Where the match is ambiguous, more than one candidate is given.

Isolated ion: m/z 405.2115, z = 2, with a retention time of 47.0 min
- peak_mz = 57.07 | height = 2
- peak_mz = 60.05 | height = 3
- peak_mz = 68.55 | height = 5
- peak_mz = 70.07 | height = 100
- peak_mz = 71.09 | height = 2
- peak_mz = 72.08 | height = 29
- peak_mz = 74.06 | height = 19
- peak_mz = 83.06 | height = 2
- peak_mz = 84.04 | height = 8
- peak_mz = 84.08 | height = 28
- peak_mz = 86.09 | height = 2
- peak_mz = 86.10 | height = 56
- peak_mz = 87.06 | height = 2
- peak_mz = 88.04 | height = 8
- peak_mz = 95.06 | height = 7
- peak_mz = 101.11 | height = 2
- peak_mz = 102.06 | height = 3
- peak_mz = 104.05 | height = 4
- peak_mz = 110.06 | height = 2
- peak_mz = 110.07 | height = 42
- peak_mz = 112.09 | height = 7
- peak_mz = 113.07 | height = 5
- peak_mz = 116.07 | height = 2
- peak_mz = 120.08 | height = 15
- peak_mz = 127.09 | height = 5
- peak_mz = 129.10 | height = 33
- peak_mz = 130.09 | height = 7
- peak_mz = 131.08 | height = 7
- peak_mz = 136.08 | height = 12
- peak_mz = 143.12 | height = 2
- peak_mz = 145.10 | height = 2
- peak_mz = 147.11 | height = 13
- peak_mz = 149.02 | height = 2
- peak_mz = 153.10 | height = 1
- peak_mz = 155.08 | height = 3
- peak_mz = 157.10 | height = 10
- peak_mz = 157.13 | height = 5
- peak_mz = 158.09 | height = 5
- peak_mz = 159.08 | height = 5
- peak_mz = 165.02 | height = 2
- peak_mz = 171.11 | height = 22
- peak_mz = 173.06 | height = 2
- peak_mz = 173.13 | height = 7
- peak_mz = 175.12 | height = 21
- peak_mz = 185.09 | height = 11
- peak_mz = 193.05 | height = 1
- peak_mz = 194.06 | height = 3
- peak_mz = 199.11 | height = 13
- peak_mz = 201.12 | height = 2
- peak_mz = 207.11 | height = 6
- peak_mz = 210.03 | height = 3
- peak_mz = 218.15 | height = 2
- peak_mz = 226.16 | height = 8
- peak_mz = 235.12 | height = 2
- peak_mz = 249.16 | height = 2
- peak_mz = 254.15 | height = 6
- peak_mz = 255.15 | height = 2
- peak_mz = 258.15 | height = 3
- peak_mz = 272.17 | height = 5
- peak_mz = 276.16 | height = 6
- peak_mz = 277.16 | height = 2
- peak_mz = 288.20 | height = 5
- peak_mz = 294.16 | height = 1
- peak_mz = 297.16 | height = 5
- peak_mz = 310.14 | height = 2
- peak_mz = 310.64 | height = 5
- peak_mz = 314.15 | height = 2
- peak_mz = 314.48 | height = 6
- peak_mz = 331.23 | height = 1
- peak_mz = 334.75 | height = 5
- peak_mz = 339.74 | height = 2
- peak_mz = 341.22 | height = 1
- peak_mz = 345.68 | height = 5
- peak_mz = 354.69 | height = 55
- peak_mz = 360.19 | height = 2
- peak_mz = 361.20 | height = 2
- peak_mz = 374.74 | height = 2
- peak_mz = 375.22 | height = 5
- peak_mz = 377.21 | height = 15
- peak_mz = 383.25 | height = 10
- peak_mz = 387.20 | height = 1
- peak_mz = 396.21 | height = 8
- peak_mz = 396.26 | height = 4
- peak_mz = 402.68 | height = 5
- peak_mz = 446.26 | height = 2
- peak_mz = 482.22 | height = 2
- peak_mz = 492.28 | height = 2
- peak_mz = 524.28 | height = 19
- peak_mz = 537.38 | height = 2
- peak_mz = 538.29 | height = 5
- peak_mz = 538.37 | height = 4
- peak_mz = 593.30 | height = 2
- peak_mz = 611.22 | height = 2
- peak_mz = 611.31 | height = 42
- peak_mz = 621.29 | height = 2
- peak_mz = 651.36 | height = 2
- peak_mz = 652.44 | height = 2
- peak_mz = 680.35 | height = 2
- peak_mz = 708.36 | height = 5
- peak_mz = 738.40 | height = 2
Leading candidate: TPSFTTR, 99%
Modifications: none
Molecular formula: C35H56N10O12
Monoisotopic mass: 808.4079 Da
Precursor error: +0.7 ppm
Bond coverage: 5 of 6
Protein match: Karst, isoform E (kst, A8JNJ6)
Residues: 3773-3779
Residues the ladder does not order: none
Annotated peaks:
ion	m/z
immonium S	60.05
immonium P	70.07
a1	74.06
immonium R-NH3	112.09
immonium F	120.08
internal-PS-CO	157.10
y1-NH3	158.09
a2	171.11
y1	175.12
internal-PS	185.09
b2	199.11
a3	258.15
y5-H2O²⁺	297.16
y6-H2O²⁺	345.68
y6²⁺	354.69
y3-NH3	360.19
y3	377.21
p-H2O²⁺	396.21
y4	524.28
y5-H2O	593.30
y5	611.31

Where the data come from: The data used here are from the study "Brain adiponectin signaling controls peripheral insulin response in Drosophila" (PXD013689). Sample from Drosophila melanogaster. The sample: material: whole larvae lysate; extract: anti-Myc immunoprecipitation. Peptides were produced with trypsin as the protease. Acquisition was done on Q Exactive.